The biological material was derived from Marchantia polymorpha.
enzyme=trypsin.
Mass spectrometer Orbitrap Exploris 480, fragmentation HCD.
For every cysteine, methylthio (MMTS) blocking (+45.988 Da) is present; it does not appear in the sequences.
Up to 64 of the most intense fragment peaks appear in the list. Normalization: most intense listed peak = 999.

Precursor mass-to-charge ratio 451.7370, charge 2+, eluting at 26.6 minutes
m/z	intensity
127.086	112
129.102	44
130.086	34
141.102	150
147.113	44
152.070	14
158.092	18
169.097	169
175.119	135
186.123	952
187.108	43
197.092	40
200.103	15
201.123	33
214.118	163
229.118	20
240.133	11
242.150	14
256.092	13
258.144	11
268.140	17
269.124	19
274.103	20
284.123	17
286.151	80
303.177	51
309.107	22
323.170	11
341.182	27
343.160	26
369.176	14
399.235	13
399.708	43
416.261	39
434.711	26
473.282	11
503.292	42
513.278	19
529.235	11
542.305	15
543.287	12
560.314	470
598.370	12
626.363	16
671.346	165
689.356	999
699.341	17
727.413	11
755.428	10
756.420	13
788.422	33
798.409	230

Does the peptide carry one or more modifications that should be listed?
No, none.

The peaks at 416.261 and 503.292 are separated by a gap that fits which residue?
Subtraction gives 87.031, which matches the residue mass of serine (S) (87.032).

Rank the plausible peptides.
NVEGSIQR
How sure: very high
Could also be: none found

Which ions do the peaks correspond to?
y1-NH3 at 158.09, y1 at 175.12, a2 at 186.12, b2-NH3 at 197.09, int SI at 201.12, b2 at 214.12, int VE at 229.12, int GSI-H2O at 240.13, int IQ at 242.15, int EGS-H2O at 256.09, int GSI at 258.14, int EGS at 274.10, y2-NH3 at 286.15, y2 at 303.18, b3 at 343.16, y3-NH3 at 399.24, y3 at 416.26, y4 at 503.29, y5-H2O at 542.31, y5-NH3 at 543.29, y5 at 560.31, y6-H2O at 671.35, y6 at 689.36, y7 at 788.42

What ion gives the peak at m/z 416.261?
You are looking at y3 at m/z 416.261, which corresponds to the last 3 residues (IQR), charge 1+.